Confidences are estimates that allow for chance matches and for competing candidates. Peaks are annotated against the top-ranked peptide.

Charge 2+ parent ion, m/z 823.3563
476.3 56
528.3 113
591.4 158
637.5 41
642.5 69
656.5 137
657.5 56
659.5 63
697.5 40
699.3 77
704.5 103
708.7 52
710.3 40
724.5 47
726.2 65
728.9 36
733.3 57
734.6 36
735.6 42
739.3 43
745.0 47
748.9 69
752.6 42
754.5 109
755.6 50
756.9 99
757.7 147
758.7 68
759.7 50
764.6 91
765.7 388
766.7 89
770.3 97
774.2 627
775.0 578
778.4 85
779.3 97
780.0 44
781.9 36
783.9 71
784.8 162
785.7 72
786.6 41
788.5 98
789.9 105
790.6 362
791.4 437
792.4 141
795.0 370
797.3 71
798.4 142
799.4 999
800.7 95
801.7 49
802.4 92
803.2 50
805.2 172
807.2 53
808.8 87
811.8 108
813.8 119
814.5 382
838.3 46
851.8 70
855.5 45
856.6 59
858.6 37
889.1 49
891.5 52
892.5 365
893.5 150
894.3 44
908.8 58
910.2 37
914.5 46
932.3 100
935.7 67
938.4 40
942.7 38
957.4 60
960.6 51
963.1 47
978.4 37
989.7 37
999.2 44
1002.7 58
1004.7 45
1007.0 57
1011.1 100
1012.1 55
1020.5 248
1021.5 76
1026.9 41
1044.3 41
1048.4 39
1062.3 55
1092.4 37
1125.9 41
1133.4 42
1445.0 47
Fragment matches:
- y4, 476.3
- y5, 591.4
- y6, 704.5
- y7, 791.4
- y8, 892.5
- y9, 1020.5
- b6, 754.5
- b7, 855.5
- b5-H3PO4, 528.3
- b6-H3PO4, 656.5
- parent-H3PO4++, 774.2
- parent-H2O++, 814.5
- b6-H3PO4 M+1, 657.5
- b6 M+1, 755.6
- y7 M+1, 792.4
- y8 M+1, 893.5
- y9 M+1, 1021.5
Proposed sequence: MVDS[+79.9663]LQTSLDAETR 0.90
Molecular formula: C63H109N18O29PS; Monoisotopic mass: 1644.7066 Da; Precursor mass error: -5.2 ppm; Share of listed intensity explained: 30%; Backbone bonds with an ion: 6 of 13; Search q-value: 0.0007; Residues the ladder does not order: M1-L5, A11-R14

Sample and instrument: Species: Mus musculus. Sample conditions: material: heart; extract: phosphopeptide enrichment (Fe-IMAC); method: LTQ Orbitrap Velos, CID ion trap MS/MS. Protease: trypsin. The fragments were produced by CID. Fragments were measured at unit resolution, so match them within 0.5 m/z.